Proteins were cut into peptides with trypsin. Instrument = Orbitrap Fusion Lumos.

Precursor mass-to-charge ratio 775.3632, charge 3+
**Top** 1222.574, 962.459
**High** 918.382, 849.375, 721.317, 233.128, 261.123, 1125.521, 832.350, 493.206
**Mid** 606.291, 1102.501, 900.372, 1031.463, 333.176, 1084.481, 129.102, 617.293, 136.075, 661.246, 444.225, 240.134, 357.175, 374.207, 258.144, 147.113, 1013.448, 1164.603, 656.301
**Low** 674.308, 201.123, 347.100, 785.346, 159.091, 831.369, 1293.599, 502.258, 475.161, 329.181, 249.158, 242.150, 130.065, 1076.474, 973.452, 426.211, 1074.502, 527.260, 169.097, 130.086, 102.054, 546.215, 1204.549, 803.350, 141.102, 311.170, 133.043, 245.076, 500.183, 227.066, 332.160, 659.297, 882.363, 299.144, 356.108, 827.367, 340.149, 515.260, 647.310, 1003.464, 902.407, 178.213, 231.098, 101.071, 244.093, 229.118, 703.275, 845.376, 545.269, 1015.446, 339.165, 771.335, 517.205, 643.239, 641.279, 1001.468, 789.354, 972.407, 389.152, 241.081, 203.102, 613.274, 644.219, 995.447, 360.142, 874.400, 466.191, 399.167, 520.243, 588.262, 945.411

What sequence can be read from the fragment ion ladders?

The precursor ion at m/z 775.3632 carries charge 3+, so its neutral mass is 2323.068 Da.

y-ion series, C-terminus onward, starting at 19.018 (water plus a proton):
y1 147.113: +128.095 = K
y 333.176: +186.063 = a gap, perhaps W, or A + D, or E + G
y 493.206: +160.030 = C(+57.02)
y 606.291: +113.085 = L/I
y 721.317: +115.026 = D
y 849.375: +128.058 = Q
y 962.459: +113.084 = L/I
y 1125.521: +163.062 = Y
y 1222.574: +97.053 = P
Last y ion to whole peptide (MH+): 1101.50 = a gap that this step does not resolve

b series | from N-terminus | start H+ (1.007):
b2 258.144: +257.137 = a gap, perhaps E + K, or R + T
b3 444.225: +186.081 = W
b4 545.269: +101.044 = T
b5 674.308: +129.039 = E
b6 803.350: +129.042 = E
b7 918.382: +115.032 = D
b8 1031.463: +113.081 = L/I
b9 1102.501: +71.038 = A

Together the steps give [gap 257.137]WTEEDLAPYLQDLC[+57.0215][gap 186.063]K, with each open stretch written as its mass. Leu and Ile weigh the same, so both are written L.

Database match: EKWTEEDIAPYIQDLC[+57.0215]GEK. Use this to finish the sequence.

EK weighs 257.138, for the gap of 257.137.
GE weighs 186.064, for the gap of 186.063.
Whole peptide: calculated 2323.068 Da, measured 2323.068.

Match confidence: 99%
Ions assigned:
- 147.113: y1
- 333.176: y3
- 493.206: y4
- 606.291: y5
- 721.317: y6
- 849.375: y7
- 962.459: y8
- 1125.521: y9
- 1222.574: y10
- 647.310: y11^2
- 258.144: b2
- 444.225: b3
- 545.269: b4
- 674.308: b5
- 803.350: b6
- 918.382: b7
- 1031.463: b8
- 1102.501: b9
- 129.102: y1-18
- 130.086: y1-17
- 831.369: y7-18
- 832.350: y7-17
- 240.134: b2-18
- 426.211: b3-18
- 527.260: b4-18
- 656.301: b5-18
- 785.346: b6-18
- 900.372: b7-18
- 1013.448: b8-18
- 102.054: a1
- 1003.464: a8
- 1074.502: a9
- 141.102: AP-28 internal
- 169.097: AP internal
- 201.123: DI-28 internal
- 203.102: TE-28 internal
- 227.066: ED-18 internal
- 229.118: DI internal
- 231.098: TE internal
- 233.128: PY-28 internal
- 242.150: IQ internal
- 244.093: QD internal
- 245.076: ED internal
- 261.123: PY internal
- 332.160: APY internal
- 347.100: C[+57.0215]GE internal
- 357.175: IQD internal
- 360.142: TEE internal
- 374.207: PYI internal
- 517.205: QDLC[+57.0215] internal
- 520.243: YIQD internal
- 546.215: WTEE internal
- 617.293: PYIQD internal
- 101.071: immonium Q
- 133.043: immonium C(cam)
- 136.075: immonium Y
- 159.091: immonium W